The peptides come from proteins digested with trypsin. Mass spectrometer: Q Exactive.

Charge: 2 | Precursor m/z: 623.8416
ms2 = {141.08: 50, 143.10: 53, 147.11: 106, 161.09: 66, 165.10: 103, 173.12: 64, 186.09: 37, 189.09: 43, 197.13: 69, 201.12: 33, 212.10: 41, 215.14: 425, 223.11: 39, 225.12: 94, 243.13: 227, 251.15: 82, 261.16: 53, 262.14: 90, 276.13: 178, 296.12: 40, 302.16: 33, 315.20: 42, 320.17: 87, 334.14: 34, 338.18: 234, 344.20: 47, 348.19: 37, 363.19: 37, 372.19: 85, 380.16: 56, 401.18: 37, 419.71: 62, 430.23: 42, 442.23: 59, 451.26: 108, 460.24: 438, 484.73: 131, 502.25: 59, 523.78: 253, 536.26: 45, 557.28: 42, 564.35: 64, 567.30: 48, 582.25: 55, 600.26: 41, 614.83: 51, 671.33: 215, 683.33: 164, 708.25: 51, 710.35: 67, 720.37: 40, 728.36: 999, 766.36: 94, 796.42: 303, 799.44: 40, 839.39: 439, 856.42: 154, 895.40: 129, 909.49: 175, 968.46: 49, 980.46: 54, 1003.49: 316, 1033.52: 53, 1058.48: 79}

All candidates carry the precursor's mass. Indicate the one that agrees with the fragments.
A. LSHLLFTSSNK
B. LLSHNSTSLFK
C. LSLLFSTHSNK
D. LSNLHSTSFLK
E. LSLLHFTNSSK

Choice A, LSHLLFTSSNK. The counts of b and y ions that match are 13 for A, 4 for B, 6 for C, 4 for D and 7 for E.

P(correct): 99%
Peak identities: 147.11 y1, 201.12 b2, 261.16 y2, 320.17 b3-18, 338.18 b3, 348.19 y3, 451.26 b4, 523.78 y9^2+, 536.26 y5, 564.35 b5, 567.30 y10^2+, 683.33 y6, 796.42 y7, 909.49 y8